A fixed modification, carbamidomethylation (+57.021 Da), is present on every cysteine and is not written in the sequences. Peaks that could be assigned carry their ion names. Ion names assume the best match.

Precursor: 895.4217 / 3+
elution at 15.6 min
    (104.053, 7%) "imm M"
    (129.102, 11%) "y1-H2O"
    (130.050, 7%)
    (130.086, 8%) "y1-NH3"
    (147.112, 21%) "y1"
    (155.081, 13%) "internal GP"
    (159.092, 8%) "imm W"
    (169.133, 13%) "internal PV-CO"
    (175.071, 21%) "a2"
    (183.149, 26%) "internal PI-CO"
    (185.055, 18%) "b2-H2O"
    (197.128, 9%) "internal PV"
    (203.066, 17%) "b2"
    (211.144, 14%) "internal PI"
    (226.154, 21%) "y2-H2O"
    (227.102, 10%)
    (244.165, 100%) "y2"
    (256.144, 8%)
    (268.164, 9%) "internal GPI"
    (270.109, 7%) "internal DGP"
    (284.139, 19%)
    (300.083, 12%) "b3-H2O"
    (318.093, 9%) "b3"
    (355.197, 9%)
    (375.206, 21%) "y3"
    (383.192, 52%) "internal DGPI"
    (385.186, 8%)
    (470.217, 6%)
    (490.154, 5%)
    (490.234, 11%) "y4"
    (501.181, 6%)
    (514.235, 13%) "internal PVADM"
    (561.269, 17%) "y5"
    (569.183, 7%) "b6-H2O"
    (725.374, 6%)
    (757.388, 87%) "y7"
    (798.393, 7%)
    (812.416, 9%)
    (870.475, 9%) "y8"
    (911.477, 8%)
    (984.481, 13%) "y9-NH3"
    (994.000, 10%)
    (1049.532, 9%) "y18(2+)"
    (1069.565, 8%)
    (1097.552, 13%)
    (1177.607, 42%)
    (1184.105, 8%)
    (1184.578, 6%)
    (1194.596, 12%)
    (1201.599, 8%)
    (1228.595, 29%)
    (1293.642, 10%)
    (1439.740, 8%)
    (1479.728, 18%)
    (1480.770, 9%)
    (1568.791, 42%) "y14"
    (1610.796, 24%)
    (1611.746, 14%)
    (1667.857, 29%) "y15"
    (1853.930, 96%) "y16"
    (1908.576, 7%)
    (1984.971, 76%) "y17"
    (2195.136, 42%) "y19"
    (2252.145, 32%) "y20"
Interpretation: DSDDGPIMWVRPGEQMIPVADMPK
Certainty: very high, 99%
Lower-ranked matches: n/a
PTMs: none
Monoisotopic mass: 2683.2444 Da
Precursor mass error: -0.4 ppm
Share of listed intensity explained: 73%
Bond coverage: 16 of 23
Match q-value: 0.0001
Precursor neutral mass: 2683.243 Da

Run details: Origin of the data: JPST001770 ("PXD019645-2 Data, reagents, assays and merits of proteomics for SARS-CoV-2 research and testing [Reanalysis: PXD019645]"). Cleavage enzyme: trypsin. Which instrument? Orbitrap Fusion Lumos.